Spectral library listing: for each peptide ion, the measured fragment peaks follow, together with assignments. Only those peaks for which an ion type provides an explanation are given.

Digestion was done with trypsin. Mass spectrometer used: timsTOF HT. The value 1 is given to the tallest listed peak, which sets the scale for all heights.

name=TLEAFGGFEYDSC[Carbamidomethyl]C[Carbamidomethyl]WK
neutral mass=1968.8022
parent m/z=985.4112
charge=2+
#MZ	Intensity	label
314.174	0.02	internal LEA
333.197	0.02	y2
344.180	0.07	b3
397.212	0.03	b4-H2O
415.221	0.20	b4
493.219	0.07	y3
534.294	0.12	a5
544.270	0.04	b5-H2O
562.285	0.09	b5
601.301	0.06	b6-H2O
619.311	0.06	b6
653.255	0.07	y4
676.331	0.07	b7
740.287	0.08	y5
778.304	0.08	y12 2+
805.380	0.02	b8-H2O
813.821	0.05	y13 2+
823.398	0.05	b8
855.312	0.11	y6
878.347	0.14	y14 2+
952.444	0.04	b9
976.408	0.08	prec-H2O 2+
1018.381	0.06	y7
1147.420	0.04	y8
1148.418	0.05	y8 isotope
1294.490	0.03	y9
1351.502	0.03	y10
1408.527	0.15	y11
1555.613	0.03	y12
1969.816	1.00	prec
//
Probability correct: 99%

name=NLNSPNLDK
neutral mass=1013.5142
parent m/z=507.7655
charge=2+
#MZ	Intensity	label
342.180	0.07	b3
498.756	0.06	prec-H2O 2+
526.263	0.11	b5
586.321	0.42	y5
673.355	0.37	y6
787.398	1.00	y7
//
Probability correct: 99%

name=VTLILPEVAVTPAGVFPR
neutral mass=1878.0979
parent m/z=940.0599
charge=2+
#MZ	Intensity	label
296.200	0.20	b3-H2O
314.209	0.19	b3
328.222	0.18	internal TLI
409.287	0.14	b4-H2O
419.239	0.10	y3
427.289	0.76	b4
441.308	0.37	internal TLIL
496.273	0.07	internal PEVAV
522.365	0.15	b5-H2O
540.379	0.62	b5
597.328	0.08	internal PEVAVT
743.420	0.39	y7
844.472	0.25	y8
865.556	0.05	b8
918.560	0.05	b9-H2O
936.578	0.12	b9
943.533	0.27	y9
1014.577	0.20	y10
1035.641	0.04	b10
1113.636	0.09	y11
1136.677	0.04	b11
1339.744	1.00	y13
1452.818	0.31	y14
//
Probability correct: 99%

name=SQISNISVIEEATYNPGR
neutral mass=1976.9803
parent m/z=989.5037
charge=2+
#MZ	Intensity	label
329.181	0.05	b3
329.191	0.09	y3
416.210	0.03	b4
443.238	0.10	y4
512.249	0.04	b5-H2O
513.231	0.02	b5-NH3
530.260	0.03	b5
606.302	0.09	y5
625.329	0.02	b6-H2O
626.312	0.05	b6-NH3
643.341	0.17	b6
707.349	0.17	y6
730.369	0.02	b7
760.364	0.02	y7-H2O
778.387	0.06	y7
811.435	0.03	b8-H2O
829.441	0.04	b8
881.953	0.06	y16 2+
907.430	0.08	y8
924.518	0.02	b9-H2O
942.529	0.06	b9
1036.460	0.10	y9
1071.581	0.02	b10
1149.551	0.07	y10
1200.620	0.02	b11
1335.647	0.09	y12
1977.990	1.00	prec
//
Probability correct: 99%